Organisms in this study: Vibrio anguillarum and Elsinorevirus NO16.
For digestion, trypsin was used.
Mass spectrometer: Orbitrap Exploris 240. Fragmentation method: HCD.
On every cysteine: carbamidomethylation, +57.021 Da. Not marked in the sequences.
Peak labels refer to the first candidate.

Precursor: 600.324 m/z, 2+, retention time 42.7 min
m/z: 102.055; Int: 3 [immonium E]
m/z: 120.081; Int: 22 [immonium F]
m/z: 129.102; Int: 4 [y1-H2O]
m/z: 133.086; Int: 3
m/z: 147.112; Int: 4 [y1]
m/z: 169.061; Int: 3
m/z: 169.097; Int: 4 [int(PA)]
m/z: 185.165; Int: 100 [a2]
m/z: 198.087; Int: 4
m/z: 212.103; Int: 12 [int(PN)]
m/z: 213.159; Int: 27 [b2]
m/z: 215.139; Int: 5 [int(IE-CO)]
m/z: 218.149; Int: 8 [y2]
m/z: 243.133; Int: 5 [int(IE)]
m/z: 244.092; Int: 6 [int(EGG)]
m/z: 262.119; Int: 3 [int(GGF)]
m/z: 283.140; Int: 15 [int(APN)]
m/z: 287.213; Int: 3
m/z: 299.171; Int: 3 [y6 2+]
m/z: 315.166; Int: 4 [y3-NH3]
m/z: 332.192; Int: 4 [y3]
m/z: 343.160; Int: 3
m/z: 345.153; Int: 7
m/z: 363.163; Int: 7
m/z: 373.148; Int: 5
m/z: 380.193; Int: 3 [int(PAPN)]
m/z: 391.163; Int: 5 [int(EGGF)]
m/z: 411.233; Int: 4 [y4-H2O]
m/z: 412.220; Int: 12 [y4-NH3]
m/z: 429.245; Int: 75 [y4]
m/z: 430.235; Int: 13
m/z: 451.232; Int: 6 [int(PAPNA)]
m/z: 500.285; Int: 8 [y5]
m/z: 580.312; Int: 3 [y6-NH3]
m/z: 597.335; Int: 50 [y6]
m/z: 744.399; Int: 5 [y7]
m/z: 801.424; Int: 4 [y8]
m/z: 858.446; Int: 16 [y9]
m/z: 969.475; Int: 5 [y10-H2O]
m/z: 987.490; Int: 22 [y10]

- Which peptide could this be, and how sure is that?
  VIEGGFPAPNAK (confidence 99%)

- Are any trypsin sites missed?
  Zero missed sites.

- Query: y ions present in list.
  y1, y2, y3, y4, y5, y6, y7, y8, y9 and y10.

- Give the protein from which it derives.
  6,7-dimethyl-8-ribityllumazine synthase (ribE, A0A191W5V5, Vibrio anguillarum), residues 3 to 14.